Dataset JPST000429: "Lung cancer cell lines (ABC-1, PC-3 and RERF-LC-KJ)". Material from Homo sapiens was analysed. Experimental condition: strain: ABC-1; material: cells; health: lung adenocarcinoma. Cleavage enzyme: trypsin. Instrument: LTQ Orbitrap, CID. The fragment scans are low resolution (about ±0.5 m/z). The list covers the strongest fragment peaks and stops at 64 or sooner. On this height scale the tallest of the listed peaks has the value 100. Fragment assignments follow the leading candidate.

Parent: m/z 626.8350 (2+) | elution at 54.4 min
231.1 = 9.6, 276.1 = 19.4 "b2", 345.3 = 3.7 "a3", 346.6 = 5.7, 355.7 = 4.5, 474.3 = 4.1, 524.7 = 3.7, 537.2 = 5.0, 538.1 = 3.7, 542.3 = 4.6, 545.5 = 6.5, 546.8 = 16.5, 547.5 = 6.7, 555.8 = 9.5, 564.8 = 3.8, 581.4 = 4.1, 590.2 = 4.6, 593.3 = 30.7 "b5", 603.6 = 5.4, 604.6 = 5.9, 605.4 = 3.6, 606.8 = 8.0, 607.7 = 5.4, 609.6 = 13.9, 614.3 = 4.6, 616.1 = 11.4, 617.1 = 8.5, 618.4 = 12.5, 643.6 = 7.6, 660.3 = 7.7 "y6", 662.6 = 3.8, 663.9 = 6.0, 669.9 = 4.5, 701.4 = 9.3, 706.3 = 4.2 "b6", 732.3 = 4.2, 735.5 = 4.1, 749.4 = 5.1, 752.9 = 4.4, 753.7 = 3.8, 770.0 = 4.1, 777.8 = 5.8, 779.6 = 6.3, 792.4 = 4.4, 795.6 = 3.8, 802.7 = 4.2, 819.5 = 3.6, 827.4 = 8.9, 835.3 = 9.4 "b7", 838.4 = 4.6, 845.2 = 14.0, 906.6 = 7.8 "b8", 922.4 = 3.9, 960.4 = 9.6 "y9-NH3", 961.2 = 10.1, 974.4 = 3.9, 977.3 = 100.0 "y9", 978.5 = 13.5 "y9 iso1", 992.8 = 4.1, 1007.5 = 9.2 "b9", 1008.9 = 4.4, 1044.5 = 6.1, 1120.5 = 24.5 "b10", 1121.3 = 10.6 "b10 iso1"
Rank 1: FKPGYLEATLN
Certainty: 0.99
Modified residues: none
Formula: C59H89N13O17
Calculated mass: 1251.6499 Da
Precursor error: +4.4 ppm
Bond coverage: 7 of 10
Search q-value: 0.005
Protein: Inorganic pyrophosphatase 2, mitochondrial (PPA2, Q9H2U2)
Location: 226-236
Protein's organism: Homo sapiens
Precursor neutral mass: 1251.655 Da
Specificity: one end was not made by the enzyme